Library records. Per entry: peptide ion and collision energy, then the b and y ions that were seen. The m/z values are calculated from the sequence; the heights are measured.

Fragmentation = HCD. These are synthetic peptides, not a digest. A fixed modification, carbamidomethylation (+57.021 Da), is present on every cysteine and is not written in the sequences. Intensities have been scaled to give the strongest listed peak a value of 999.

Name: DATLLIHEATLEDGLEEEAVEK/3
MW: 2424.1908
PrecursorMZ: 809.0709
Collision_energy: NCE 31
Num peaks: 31
147.113 276 y1
187.071 276 b2
276.155 308 y2
288.119 383 b3
375.224 287 y3
401.203 213 b4
446.261 351 y4
514.287 213 b5
533.282 106 b10++
575.304 308 y5
627.371 96 b6
704.346 606 y6
740.370 42 b14++
764.430 138 b7
833.389 999 y7
893.473 223 b8
899.921 53 y16++
946.473 223 y8
956.463 64 y17++
964.510 340 b9
990.476 32 b18++
1003.494 393 y9
1065.557 436 b10
1118.521 457 y10
1178.642 181 b11
1247.564 223 y11
1307.684 117 b12
1360.648 74 y12
1422.711 64 b13
1479.733 181 b14
1532.733 42 y14

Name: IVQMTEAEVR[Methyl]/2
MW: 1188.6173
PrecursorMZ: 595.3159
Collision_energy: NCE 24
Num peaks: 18
189.135 110 y1
213.160 519 b2
288.203 150 y2
341.218 679 b3
359.690 90 y6++
417.246 140 y3
472.259 90 b4
488.283 290 y4
489.240 909 y8++
538.774 210 y9++
573.307 80 b5
617.325 330 y5
702.349 20 b6
718.373 739 y6
773.386 20 b7
849.413 929 y7
902.429 30 b8
977.472 999 y8

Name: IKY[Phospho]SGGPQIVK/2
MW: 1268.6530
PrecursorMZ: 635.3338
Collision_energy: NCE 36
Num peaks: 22
147.113 589 y1
242.186 210 b2
246.181 599 y2
359.265 180 y3
392.175 60 b7++
456.205 470 b8++
485.216 310 b3
487.324 30 y4
512.747 60 b9++
572.248 60 b4
578.792 999 y10++
584.377 210 y5
629.269 60 b5
641.398 150 y6
686.291 230 b6
698.420 220 y7
785.452 400 y8
911.402 739 b8
1024.486 170 b9
1028.481 919 y9
1123.555 40 b10
1156.576 70 y10

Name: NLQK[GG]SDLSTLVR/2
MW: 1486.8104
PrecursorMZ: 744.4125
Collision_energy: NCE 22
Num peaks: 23
175.119 180 y1
228.134 160 b2
274.187 120 y2
356.193 260 b3
387.271 90 y3
488.319 120 y4
566.820 50 y9++
575.351 290 y5
598.331 330 b4
630.849 999 y10++
685.363 100 b5
687.391 809 y11++
688.435 190 y6
800.390 100 b6
803.462 250 y7
890.494 909 y8
913.474 130 b7
1000.506 70 b8
1101.553 30 b9
1132.632 659 y9
1214.638 50 b10
1260.691 210 y10
1313.706 130 b11

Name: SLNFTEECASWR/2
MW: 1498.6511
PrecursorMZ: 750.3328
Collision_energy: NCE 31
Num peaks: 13
175.119 320 y1
201.123 300 b2
315.166 260 b3
361.198 100 y2
448.230 180 y3
462.235 70 b4
519.267 130 y4
679.298 310 y5
808.341 420 y6
937.383 599 y7
1038.431 999 y8
1185.499 480 y9
1299.542 300 y10

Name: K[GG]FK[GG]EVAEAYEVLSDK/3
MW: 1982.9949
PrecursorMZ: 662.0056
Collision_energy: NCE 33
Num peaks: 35
147.113 200 y1
262.140 190 y2
316.679 20 b3++
349.172 789 y3
381.201 70 b4++
390.214 210 b2
427.219 90 y7++
430.735 90 b5++
462.256 789 y4
466.253 120 b6++
530.775 90 b7++
561.324 729 y5
566.293 110 b8++
612.311 10 y11++
632.351 170 b3
647.825 20 b9++
690.367 859 y6
712.346 30 b10++
761.394 340 b4
797.902 20 y13++
818.422 40 b12++
853.430 999 y7
860.462 330 b5
871.436 20 y14++
919.452 30 b14++
924.467 779 y8
931.500 240 b6
1053.510 470 y9
1060.542 90 b7
1124.547 340 y10
1131.579 130 b8
1223.615 40 y11
1294.643 10 b9
1352.658 10 y12
1423.685 20 b10

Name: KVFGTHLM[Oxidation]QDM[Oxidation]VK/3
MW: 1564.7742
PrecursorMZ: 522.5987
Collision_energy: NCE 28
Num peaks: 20
147.113 80 y1
228.171 50 b2
246.181 30 y2
335.687 50 b6++
392.172 20 y6++
392.229 30 b7++
393.217 70 y3
448.714 70 y7++
465.747 20 b8++
508.244 30 y4
567.768 30 y9++
587.290 80 b10++
596.278 130 y10++
636.302 60 y5
660.807 110 b11++
669.813 999 y11++
710.342 50 b12++
719.347 709 y12++
783.338 80 y6
896.422 60 y7